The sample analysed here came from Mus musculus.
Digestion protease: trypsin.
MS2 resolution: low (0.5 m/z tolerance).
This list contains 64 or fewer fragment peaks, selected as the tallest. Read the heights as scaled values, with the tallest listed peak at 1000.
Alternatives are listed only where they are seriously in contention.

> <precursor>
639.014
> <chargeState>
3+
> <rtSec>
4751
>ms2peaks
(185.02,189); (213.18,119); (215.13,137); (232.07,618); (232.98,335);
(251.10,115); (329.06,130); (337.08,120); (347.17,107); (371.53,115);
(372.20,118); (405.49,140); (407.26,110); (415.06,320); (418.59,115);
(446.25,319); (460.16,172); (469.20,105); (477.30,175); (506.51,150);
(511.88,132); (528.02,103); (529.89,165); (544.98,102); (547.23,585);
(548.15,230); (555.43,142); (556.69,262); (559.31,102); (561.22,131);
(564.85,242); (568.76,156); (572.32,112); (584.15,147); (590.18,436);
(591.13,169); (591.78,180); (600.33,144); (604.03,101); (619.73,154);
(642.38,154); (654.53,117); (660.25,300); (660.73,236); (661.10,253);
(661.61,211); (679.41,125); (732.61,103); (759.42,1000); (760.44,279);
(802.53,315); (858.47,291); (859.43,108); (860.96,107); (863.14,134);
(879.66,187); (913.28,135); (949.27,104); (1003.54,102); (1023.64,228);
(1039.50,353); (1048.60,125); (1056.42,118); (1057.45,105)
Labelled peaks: y7 759.42 | y2 232.07 | y5 547.23 | b5 590.18 | y4 446.25 | b7 802.53 | y6 660.25 | y8 858.47 | y7 iso1 760.44 | y5 iso1 548.15 | b5 iso1 591.13 | y2-17 215.13 | b5-18 572.32 | y3 347.17
Rank 1: KFKDAPDGPTVVLTVDGR (high)
Mods: none
Chemical formula: C85H139N23O27
Share of listed intensity explained: 39%